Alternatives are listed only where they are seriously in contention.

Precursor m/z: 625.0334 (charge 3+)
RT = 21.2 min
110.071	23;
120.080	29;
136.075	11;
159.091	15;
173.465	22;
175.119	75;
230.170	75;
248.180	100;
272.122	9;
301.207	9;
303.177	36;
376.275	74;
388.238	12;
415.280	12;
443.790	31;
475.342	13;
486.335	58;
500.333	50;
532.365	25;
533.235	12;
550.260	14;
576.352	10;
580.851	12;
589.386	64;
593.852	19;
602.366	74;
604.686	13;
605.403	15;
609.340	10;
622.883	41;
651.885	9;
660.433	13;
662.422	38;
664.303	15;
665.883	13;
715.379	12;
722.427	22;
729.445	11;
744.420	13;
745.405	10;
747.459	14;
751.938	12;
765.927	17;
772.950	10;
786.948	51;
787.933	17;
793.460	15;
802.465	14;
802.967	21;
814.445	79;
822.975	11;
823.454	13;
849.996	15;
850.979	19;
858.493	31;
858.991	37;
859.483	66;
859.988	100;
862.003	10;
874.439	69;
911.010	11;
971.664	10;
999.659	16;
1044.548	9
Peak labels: 175.119 y1 | 550.260 y4 | 664.303 y5 | 874.439 y7 | 1044.548 y9 | 765.927 y11++ | 415.280 b3++ | 443.790 b4++ | 999.659 b5 | 500.333 b5++ | 605.403 b7++ | 662.422 b8++ | 849.996 b11++ | 533.235 y4-NH3 | 971.664 a5 | 136.075 imm(Y) | 230.170 tag ion
Best match: [TMT6plex]-IK[TMT6plex]EGIPLNPYDR
Estimated confidence: firm
Competing matches: -
Modifications: a TMT 6/10/11-plex tag on the N-terminus and a TMT 6/10/11-plex tag on K2; Elemental formula: C80[13C]8H143N19[15N]2O23; Protein: NADH:flavin oxidoreductase/NADH oxidase N-terminal domain-containing protein (CTHT_0036370, G0S7C6); Protein positions: 335-346; Protein's organism: Chaetomium thermophilum; Observed mass: 1872.078 Da; Stretches of unproven order: K2-E3, P6-L7, P9-D11

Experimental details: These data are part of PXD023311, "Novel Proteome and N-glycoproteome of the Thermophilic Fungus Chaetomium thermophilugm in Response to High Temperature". The sample under study is from Thermochaetoides thermophila. Experimental condition: strain: CGMCC 3.17990; material: mycelium; medium: CCM medium; time: 3 days growth; temperature: 30, 50 and 55 °C mixed in one TMT set; fraction: 13. The digestion used trypsin. Fragment spectra were generated by HCD and measured on Q Exactive Plus.